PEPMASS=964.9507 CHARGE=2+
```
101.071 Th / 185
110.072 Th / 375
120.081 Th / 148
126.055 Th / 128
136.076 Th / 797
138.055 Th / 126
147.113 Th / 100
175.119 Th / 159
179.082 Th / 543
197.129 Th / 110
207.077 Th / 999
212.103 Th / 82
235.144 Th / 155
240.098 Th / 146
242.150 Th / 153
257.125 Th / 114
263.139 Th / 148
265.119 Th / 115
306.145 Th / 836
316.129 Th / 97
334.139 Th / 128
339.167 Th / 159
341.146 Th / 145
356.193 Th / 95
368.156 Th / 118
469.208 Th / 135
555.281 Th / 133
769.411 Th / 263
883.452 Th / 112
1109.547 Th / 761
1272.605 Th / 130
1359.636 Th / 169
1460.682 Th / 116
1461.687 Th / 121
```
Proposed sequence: [+43.0058]-YVYTSYPENPNHVFR
Match confidence: good
Molecular formula: C89H121N23O26
Calculated mass: 1927.8853 Da
Precursor error: +0.8 ppm
Bonds covered: 9 of 14
Organism: Rattus norvegicus
Peak assignments:
110.072	Imm-H
120.081	Imm-F
136.076	Imm-Y
175.119	y1
179.082	a1
207.077	b1
212.103	int. NP
235.144	int. VY-CO
263.139	int. VY
265.119	int. YT
306.145	b2
341.146	int. PEN
469.208	b3
555.281	y9²⁺
769.411	y6
883.452	y7
1109.547	y9
1272.605	y10
1359.636	y11
1460.682	y12
1461.687	y12 13C

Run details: Derived from Rattus norvegicus. Sample conditions: method: nanoLC-MS/MS, data-dependent acquisition, label-free. The protease used was trypsin.